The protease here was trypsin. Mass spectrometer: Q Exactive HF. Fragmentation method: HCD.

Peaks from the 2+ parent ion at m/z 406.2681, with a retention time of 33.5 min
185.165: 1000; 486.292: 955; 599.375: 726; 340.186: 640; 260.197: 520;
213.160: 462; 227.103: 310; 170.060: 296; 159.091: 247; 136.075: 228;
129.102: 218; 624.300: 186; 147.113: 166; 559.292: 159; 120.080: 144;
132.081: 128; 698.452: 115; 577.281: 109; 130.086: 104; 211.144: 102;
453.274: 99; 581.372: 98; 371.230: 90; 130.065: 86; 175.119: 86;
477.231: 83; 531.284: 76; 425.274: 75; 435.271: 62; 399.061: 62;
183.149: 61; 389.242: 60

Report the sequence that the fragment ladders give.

The neutral mass calculated from the precursor m/z 406.2681 and charge 2+ is 810.522 Da.

y-ion ladder, read starting at the C-terminus, from H2O plus a proton (19.018):
y1 147.113: +128.095 = K
y2 260.197: +113.084 = L/I
y3 389.242: +129.045 = E
y4 486.292: +97.050 = P
y5 599.375: +113.083 = L/I
The gap from the last y ion to the whole peptide (MH+) is 212.15, which corresponds to a gap that fits L/I + V (order open)

So far the sequence reads [212.15]LPELK, with masses in place of the unread parts. I and L are not distinguished.

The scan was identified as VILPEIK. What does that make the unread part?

VI accounts for the 212.15 gap (calc. 212.152).
The peptide's calculated mass is 810.521 Da.

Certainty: high, 98%
Matched peaks:
- y1+, 147.113
- y2+, 260.197
- y3+, 389.242
- y4+, 486.292
- y5+, 599.375
- b2+, 213.160
- y1-H2O+, 129.102
- y1-NH3+, 130.086
- y3-H2O+, 371.230
- a2+, 185.165
- LP-CO internal, 183.149
- LP internal, 211.144
- PE internal, 227.103
- LPE internal, 340.186